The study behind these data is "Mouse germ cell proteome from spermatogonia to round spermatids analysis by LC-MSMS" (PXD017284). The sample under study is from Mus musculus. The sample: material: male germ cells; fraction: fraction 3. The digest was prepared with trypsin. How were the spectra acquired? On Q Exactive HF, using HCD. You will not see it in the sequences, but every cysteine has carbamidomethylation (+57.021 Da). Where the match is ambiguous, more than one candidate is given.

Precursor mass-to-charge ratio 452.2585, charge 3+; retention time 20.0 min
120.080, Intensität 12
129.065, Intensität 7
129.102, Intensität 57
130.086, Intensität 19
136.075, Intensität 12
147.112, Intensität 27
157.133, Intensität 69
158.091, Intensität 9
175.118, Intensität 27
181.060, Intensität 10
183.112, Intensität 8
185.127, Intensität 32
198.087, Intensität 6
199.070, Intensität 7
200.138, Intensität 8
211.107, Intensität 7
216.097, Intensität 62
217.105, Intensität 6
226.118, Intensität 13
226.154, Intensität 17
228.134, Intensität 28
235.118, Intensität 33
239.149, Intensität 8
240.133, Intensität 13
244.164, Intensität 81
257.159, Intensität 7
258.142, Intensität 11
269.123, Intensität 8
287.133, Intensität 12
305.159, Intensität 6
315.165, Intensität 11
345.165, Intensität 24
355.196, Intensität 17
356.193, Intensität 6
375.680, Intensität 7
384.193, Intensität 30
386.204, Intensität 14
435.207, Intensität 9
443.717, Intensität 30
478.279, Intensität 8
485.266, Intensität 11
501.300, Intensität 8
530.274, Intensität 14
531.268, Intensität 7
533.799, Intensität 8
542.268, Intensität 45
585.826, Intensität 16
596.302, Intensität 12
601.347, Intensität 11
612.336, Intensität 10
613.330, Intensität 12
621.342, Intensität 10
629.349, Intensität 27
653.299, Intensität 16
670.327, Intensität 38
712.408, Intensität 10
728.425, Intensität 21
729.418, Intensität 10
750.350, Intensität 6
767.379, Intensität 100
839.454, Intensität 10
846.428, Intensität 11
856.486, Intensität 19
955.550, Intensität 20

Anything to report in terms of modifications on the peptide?
No, none.

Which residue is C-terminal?
The residue is lysine (K).

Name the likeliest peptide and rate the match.
LASQVQVQKEPK [99%]

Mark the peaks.
129.10 (y1-18), 130.09 (y1-17), 147.11 (y1), 157.13 (a2), 185.13 (b2), 226.15 (y2-18), 244.16 (y2), 269.12 (internal ASQ-18), 287.13 (internal ASQ), 315.17 (internal SQV), 355.20 (y3-18), 356.19 (internal QVQ), 386.20 (internal QKE), 478.28 (y8^2), 485.27 (internal VQKE), 501.30 (y4), 533.80 (y9-17^2), 585.83 (y10^2), 612.34 (y5-17), 621.34 (y11^2), 728.43 (y6), 839.45 (y7-17), 856.49 (y7), 955.55 (y8)

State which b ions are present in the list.
b2.

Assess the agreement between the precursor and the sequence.
Calc. m/z 452.2611, error -5.9 ppm.

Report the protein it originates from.
Exosome complex component 10 (Exosc10, P56960), residues 726 to 737.